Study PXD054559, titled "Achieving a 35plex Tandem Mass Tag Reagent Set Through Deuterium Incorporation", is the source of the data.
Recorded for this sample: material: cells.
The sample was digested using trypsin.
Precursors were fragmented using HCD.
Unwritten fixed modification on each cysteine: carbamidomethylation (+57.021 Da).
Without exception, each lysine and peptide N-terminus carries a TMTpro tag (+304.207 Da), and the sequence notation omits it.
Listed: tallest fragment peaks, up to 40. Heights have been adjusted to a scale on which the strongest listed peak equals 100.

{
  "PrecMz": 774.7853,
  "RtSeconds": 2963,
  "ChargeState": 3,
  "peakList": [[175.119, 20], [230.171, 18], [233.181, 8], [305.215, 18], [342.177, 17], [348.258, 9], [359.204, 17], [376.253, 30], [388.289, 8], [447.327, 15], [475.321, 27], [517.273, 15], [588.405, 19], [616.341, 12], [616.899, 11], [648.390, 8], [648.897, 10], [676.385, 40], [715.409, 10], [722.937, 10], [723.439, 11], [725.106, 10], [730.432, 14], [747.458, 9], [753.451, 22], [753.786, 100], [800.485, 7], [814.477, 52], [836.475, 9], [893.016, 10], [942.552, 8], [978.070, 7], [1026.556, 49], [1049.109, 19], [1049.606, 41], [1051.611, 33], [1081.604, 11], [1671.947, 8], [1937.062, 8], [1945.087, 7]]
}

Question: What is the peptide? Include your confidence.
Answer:
1) AVLM[+15.9949]EKPDVVVGTPSR (near certain, 99%)

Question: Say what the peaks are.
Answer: y(1) 175.119, tag ion 305.215, y(3)-NH3 342.177, a(1) 348.258, y(3) 359.204, b(1) 376.253, a(2) 447.327, b(2) 475.321, y(5) 517.273, b(3) 588.405, y(6) 616.341, b(6)^2 648.897, y(7) 715.409, prec-CH4SO^3 753.451, b(5)-CH4SO 800.485, y(8) 814.477, y(10) 1026.556

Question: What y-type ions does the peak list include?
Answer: y1, y3, y5, y6, y7, y8 and y10.

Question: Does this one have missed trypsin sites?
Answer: No site was missed.